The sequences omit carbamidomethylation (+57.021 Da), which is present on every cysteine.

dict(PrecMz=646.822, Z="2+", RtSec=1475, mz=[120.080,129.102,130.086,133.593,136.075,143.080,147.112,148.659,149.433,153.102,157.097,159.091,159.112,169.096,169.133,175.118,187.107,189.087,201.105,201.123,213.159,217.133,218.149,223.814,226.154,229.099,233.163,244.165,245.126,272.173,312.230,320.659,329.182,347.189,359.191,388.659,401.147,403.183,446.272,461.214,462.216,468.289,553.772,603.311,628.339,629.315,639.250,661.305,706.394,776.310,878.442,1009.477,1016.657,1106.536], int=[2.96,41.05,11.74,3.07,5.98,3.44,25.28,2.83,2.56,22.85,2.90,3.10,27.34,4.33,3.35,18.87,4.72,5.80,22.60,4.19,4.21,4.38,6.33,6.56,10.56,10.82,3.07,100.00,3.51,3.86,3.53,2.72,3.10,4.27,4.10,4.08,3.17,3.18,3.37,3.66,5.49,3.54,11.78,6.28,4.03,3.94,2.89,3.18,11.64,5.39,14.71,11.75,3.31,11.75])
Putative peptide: SVPMGN(+0.98)THHLAK [98%]
Monoisotopic mass: 1291.6343 Da
Intensity explained: 40%
Species: Mus musculus
Residues the ladder does not order: G5-N6, T7-H8, H9-L10
Fragment matches: 147.112 y(1), 218.149 y(2), 468.289 y(4), 706.394 y(6), 878.442 y(8), 1009.477 y(9), 1106.536 y(10), 553.772 y(10)(2+), 603.311 y(11)(2+), 187.107 b(2), 129.102 y(1)-18, 130.086 y(1)-17, 201.123 y(2)-17, 169.096 b(2)-18, 159.112 a(2), 401.147 int PMGN(+0.98), 639.250 int PMGN(+0.98)TH

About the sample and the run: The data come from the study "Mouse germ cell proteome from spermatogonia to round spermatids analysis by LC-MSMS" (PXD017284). Sample from Mus musculus. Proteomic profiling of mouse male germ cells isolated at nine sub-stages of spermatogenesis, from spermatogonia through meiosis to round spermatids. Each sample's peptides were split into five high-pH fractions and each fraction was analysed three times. Sample conditions: material: male germ cells; fraction: fraction 2. Enzyme used for proteolysis: trypsin. Instrument: Q Exactive HF; fragmentation: HCD.